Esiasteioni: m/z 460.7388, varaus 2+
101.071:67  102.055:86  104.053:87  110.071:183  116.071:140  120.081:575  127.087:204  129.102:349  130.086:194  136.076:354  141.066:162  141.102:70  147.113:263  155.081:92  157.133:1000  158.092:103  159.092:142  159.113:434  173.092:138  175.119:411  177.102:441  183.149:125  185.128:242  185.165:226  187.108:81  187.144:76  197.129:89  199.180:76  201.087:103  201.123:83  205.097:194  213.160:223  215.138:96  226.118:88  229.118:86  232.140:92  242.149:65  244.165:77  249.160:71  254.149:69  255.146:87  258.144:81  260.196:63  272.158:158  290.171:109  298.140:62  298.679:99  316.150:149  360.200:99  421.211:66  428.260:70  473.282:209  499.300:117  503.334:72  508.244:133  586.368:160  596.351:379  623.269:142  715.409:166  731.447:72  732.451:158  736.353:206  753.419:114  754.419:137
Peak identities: a2 157.133, y1-18 129.102, y1 147.113, b2 185.128, y6 736.353, y1-17 130.086, y2-18 272.158, int. LDS 316.150, y5 623.269, y4 508.244, y2 290.171, immonium M 104.053, y3 421.211, int. LDS-18 298.140
Suggested sequence: AILDSME[+14.0157]K
How sure: strong, 90%
Mods: methylation on E7 | Calculated mass: 919.4685 Da | Error: -5.9 ppm | Protein's organism: Neurospora crassa | Residues the ladder does not order: A1-I2

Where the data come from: Source species: Neurospora crassa. The sample: strain: FGSC 2489; genotype: wild type; medium: Vogel's salts, pre-grown on 2% sucrose; treatment: glucomannodextrins; dose: 2 mM; time: 2 minute. Cleavage enzyme: trypsin. Analysis was carried out on Q Exactive.